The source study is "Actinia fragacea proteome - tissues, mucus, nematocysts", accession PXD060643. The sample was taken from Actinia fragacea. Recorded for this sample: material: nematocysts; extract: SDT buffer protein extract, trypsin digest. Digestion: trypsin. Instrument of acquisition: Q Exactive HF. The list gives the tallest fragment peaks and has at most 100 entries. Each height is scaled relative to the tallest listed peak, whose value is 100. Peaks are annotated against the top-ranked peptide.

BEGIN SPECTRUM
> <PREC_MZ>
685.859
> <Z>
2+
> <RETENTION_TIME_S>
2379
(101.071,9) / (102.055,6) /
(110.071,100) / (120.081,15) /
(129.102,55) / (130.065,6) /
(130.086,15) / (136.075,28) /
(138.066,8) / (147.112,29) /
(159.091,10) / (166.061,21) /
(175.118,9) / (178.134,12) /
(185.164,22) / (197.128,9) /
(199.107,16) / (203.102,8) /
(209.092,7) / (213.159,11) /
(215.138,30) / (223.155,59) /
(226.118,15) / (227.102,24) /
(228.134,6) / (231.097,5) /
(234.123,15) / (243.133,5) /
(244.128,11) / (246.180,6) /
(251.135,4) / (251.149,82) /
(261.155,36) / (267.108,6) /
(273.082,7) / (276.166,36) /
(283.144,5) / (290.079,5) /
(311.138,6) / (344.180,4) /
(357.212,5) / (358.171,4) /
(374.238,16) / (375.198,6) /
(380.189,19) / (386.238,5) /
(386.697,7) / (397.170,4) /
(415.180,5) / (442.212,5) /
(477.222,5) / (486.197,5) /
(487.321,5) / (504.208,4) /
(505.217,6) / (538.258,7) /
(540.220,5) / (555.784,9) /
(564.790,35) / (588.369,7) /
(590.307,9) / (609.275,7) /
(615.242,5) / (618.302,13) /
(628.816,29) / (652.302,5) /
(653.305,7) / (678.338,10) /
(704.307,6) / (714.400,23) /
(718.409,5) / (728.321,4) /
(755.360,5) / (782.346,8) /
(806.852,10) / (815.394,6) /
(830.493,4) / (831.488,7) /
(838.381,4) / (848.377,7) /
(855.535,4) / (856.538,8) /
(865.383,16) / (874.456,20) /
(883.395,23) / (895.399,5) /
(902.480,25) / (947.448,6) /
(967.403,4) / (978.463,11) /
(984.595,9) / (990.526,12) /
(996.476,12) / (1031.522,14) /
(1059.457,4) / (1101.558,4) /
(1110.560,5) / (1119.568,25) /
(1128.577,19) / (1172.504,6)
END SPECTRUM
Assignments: y(1) at 147.112, y(2) at 246.180, y(6) at 714.400, y(8) at 902.480, y(9) at 1031.522, y(10) at 1128.577, y(10)^2 at 564.790, b(2) at 243.133, b(9) at 996.476, y(1)-H2O at 129.102, y(1)-NH3 at 130.086, y(3)-H2O at 357.212, y(10)-H2O at 1110.560, y(10)-H2O^2 at 555.784, a(1) at 102.055, a(2) at 215.138
Ranking:
- EIPESTPIEEVK (highly likely)
Modified residues: none
Calculated mass: 1369.6977 Da
Share of listed intensity explained: 22%
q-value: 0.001
Measured neutral mass: 1369.703 Da
Order taken from the database: E1-I2, S5-T6, P7-E9